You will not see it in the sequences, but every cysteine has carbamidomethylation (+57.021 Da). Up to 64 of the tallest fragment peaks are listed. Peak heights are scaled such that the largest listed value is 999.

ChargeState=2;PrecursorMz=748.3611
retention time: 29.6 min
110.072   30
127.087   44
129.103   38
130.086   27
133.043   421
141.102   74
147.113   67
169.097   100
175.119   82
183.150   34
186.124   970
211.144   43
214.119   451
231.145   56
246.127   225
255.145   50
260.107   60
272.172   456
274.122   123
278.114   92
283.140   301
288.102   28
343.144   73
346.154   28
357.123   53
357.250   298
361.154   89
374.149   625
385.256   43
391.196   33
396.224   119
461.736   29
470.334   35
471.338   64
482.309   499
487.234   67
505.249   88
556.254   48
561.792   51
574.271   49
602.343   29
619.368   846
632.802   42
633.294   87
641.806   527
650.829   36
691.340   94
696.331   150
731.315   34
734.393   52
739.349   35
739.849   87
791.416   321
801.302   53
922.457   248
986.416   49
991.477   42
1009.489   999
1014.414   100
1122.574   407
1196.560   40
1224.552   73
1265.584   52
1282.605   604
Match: NVCISMGDHPIPR (secure, 99%)
Explained intensity: 84% | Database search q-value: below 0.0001 | Observed mass: 1494.708 Da | Stretches of unproven order: none
Fragment assignments: y1 (175.119), y2 (272.172), y3 (385.256), y4 (482.309), y5 (619.368), y6 (734.393), y7 (791.416), y8 (922.457), y8²⁺ (461.736), y9 (1009.489), y9²⁺ (505.249), y10 (1122.574), y10²⁺ (561.792), y11 (1282.605), y11²⁺ (641.806), y12²⁺ (691.340), b2 (214.119), b3 (374.149), b4 (487.234), b5 (574.271), b9 (1014.414), b11 (1224.552), y2-NH3 (255.145), y5-NH3 (602.343), y9-H2O (991.477), y11-NH3 (1265.584), y11-H2O²⁺ (632.802), y11-NH3²⁺ (633.294), b3-NH3 (357.123), a2 (186.124), a3 (346.154), a9 (986.416), a11 (1196.560), precursor-NH3²⁺ (739.849), int. PI-CO (183.150), int. PI (211.144), int. CI-CO (246.127), int. VC (260.107), int. CI (274.122), int. CIS-H2O (343.144), int. CIS (361.154), imm(H) (110.072), imm(C(cam)) (133.043)

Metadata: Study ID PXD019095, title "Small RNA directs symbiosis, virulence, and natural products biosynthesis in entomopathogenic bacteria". The sample was taken from Photorhabdus laumondii. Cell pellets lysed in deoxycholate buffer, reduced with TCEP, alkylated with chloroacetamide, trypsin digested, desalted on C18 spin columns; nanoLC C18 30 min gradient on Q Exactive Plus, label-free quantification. Protein digestion was performed with trypsin.